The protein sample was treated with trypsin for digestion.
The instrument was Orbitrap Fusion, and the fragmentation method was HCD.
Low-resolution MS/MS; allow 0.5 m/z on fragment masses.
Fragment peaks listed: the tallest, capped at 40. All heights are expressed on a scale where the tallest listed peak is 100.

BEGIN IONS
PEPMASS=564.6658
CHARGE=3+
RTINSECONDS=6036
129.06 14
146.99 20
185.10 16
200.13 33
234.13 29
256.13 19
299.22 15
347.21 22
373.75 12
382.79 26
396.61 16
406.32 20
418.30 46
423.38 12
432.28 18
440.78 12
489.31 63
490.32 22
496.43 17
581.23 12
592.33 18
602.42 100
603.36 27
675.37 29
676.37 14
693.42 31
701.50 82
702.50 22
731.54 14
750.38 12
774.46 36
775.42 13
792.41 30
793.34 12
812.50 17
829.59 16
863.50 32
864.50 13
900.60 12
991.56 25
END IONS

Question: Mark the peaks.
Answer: y2+ at 234.13; y3+ at 347.21; y4+ at 418.30; y5+ at 489.31; y6+ at 602.42; y7+ at 701.50; y8+ at 829.59; y9+ at 900.60; b3+ at 299.22; b6+ at 592.33; b7+ at 693.42; b8+ at 792.41; b8++ at 396.61; b9+ at 863.50; b9++ at 432.28; b10+ at 991.56; b10++ at 496.43; y1-H2O+ at 129.06; y8-NH3+ at 812.50; y8-H2O++ at 406.32; b7-H2O+ at 675.37; b8-H2O+ at 774.46; b9-H2O++ at 423.38; a2+ at 200.13; y5+ isotope at 490.32; y6+ isotope at 603.36; y7+ isotope at 702.50; b8-H2O+ isotope at 775.42; b8+ isotope at 793.34; b9+ isotope at 864.50

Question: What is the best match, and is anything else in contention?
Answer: LNAHGVTVAQVLAALSK [99%]

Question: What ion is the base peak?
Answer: What appears at m/z 602.42 is y6+, namely the last 6 residues (LAALSK), charge 1+.

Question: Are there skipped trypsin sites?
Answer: It has none.

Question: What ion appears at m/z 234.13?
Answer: m/z 234.13 is y2+: the last 2 residues (SK), charge 1+.

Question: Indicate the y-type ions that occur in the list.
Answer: y2, y3, y4, y5, y6, y7, y8 and y9.